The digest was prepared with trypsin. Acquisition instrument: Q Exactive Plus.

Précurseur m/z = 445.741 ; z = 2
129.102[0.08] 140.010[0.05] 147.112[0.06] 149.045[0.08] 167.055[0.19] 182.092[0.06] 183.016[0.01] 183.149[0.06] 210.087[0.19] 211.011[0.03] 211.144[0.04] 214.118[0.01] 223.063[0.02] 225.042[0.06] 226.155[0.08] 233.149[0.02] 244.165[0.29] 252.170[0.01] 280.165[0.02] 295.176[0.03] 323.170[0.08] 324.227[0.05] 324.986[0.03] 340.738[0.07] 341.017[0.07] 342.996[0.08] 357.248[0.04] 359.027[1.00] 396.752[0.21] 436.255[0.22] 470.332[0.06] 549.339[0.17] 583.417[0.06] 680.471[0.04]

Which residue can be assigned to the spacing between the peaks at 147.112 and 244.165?
Here the gap is 97.053, a match for proline (P) with its residue mass of 97.053.

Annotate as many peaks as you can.
147.112 (y1 +K); 244.165 (y2 +P); 357.248 (y3 +L); 470.332 (y4 +L); 129.102 (y1-18); 323.170 (b4-98); 436.255 (b5-98); 549.339 (b6-98); 226.155 (a3); 396.752 (prec-98(2+)); 324.227 (LLP internal)

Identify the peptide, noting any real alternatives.
GPVS(ph)LLPK [near certain, 99%]

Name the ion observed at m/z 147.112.
The peak at m/z 147.112 is y1: the last residue (K), charge 1+.

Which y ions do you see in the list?
y1, y2, y3 and y4.